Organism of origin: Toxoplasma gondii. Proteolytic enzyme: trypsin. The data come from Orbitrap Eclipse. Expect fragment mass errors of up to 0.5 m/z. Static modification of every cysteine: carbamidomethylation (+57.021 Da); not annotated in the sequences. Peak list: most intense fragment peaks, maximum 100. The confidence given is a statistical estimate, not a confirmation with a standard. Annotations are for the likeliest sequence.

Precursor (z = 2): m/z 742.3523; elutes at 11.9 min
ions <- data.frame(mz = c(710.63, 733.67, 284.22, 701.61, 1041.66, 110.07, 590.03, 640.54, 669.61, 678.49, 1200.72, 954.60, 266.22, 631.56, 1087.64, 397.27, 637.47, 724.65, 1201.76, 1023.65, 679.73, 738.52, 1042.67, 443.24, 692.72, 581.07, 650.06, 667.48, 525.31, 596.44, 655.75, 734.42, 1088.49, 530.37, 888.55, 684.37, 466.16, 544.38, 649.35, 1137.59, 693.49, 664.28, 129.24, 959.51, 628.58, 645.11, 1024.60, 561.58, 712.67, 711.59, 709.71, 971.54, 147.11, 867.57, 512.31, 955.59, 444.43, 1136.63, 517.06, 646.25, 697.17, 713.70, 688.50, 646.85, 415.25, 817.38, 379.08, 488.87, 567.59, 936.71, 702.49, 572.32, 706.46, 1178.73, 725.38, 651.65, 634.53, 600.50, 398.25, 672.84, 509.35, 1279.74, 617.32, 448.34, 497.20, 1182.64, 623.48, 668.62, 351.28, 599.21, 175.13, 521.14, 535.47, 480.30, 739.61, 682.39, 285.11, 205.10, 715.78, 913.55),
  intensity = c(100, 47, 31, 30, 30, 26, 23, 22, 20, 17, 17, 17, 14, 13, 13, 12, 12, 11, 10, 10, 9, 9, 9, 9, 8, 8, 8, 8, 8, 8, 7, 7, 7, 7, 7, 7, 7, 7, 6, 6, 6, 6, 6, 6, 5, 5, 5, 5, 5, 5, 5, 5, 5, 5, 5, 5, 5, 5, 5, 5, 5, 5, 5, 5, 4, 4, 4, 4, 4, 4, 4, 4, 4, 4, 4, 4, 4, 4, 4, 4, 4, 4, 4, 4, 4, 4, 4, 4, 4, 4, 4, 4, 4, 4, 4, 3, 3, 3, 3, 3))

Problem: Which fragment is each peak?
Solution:
  147.11 y1
  284.22 y2
  397.27 y3
  525.31 y4
  596.44 y5
  667.48 y6
  738.52 y7
  867.57 y8
  954.60 y9
  1041.66 y10
  1178.73 y11
  590.03 y11^2
  1279.74 y12
  640.54 y12^2
  205.10 b2
  443.24 b4
  530.37 b5
  617.32 b6
  817.38 b8
  888.55 b9
  959.51 b10
  1087.64 b11
  1200.72 b12
  669.61 b13^2
  129.24 y1-H2O
  266.22 y2-H2O
  1023.65 y10-H2O
  581.07 y11-H2O^2
  631.56 y12-H2O^2
  512.31 b5-H2O
  599.21 b6-H2O
  1182.64 b12-H2O
  415.25 a4
  733.67 p-H2O^2
  110.07 imm(H)
  398.25 y3 13C
  668.62 y6 13C
  739.61 y7 13C
  955.59 y9 13C
  1042.67 y10 13C
  1088.49 b11 13C
  1201.76 b12 13C

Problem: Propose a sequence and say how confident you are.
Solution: GM(+15.99)THSSEAAAQIHK (0.99)

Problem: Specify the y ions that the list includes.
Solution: y1, y2, y3, y4, y5, y6, y7, y8, y9, y10, y11 and y12.